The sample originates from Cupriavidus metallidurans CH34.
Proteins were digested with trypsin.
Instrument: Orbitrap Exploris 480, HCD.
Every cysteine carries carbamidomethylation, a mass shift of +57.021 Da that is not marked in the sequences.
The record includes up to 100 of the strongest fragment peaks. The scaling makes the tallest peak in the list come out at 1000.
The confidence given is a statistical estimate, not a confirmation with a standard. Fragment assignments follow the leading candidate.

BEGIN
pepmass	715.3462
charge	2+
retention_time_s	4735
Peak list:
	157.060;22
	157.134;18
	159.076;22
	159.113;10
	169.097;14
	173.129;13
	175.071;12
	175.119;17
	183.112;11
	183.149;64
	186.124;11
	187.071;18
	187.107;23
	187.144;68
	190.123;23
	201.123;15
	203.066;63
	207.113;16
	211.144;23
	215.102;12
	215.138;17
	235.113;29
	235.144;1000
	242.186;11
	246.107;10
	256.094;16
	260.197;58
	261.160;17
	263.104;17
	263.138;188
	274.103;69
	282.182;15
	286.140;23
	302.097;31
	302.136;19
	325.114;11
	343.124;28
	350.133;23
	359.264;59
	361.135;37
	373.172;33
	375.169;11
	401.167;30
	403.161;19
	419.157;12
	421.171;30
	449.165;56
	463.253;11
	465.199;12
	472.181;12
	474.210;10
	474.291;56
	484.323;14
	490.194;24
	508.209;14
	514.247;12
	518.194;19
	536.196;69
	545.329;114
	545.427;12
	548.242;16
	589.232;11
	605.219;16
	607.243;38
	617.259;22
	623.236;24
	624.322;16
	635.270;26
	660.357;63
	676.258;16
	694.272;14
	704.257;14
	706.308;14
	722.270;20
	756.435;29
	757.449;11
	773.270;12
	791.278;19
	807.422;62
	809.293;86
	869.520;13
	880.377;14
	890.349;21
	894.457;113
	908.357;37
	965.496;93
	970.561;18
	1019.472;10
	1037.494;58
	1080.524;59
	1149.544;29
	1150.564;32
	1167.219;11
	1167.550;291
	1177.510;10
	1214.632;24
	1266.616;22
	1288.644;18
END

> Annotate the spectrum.
260.197: y2
359.264: y3
474.291: y4
545.329: y5
660.357: y6
807.422: y7
894.457: y8
965.496: y9
1080.524: y10
1167.550: y11
1266.616: y12
263.138: b2
465.199: b4
242.186: y2-H2O
1149.544: y11-H2O
235.144: a2
159.076: AS internal
159.113: VS-CO internal
169.097: VS-H2O internal
175.071: SD-CO internal
187.071: DA internal
187.107: VS internal
203.066: SD internal
215.102: DV internal
256.094: SDA-H2O internal
263.104: FD internal
274.103: SDA internal
286.140: ADV internal
302.097: DAD internal
302.136: VSD internal
350.133: SFD internal
361.135: SDAS internal
373.172: VSDA internal
401.167: DADV internal
421.171: DASF internal
449.165: FDAD internal

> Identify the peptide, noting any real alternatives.
YVSDASFDADVLK
Probability: 0.99
Next best: nothing close
Looks chimeric with: TIEDTIGNTPLVR [z=2] - y1 175.119, b2 215.138, y4 484.323, y7 756.435, y8 869.520, y9 970.561, y11 1214.632